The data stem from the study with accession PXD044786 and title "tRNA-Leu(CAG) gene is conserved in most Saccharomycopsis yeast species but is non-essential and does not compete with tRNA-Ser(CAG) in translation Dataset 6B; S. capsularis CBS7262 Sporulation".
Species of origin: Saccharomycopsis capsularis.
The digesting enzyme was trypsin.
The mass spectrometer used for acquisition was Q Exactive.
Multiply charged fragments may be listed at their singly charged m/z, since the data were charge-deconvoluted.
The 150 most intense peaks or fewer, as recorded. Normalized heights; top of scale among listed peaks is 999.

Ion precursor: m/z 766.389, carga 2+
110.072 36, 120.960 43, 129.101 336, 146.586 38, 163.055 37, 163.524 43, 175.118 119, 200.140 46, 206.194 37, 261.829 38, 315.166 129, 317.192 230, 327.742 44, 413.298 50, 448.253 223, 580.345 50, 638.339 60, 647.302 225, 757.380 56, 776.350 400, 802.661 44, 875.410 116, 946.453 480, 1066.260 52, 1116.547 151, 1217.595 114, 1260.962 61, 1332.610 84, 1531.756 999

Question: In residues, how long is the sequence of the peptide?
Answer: A total of 16 residues.

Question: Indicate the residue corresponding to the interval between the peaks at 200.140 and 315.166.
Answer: For a gap of 115.026, the match is aspartate (D), with residue mass 115.027.

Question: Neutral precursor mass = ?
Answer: Subtract 1.00728 from the m/z and multiply the result by 2: 1530.763 Da.

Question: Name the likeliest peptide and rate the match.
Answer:
- KADTGIAVEGASDAAR 0.99

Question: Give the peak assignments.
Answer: 175.118 is y1; 200.140 is b2; 315.166 is b3; 317.192 is y3; 647.302 is y7; 757.380 is precursor-H2O++; 776.350 is y8; 875.410 is y9; 946.453 is y10; 1116.547 is y12; 1217.595 is y13; 1332.610 is y14; 1531.756 is precursor

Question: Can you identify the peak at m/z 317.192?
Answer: mz=317.192; ion=y3; description=the last 3 residues (AAR), charge 1+

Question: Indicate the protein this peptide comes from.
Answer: Plasma membrane ATPase (DASC09_048750, A0AAV5QTI6, Saccharomycopsis crataegensis), residues 626 to 641.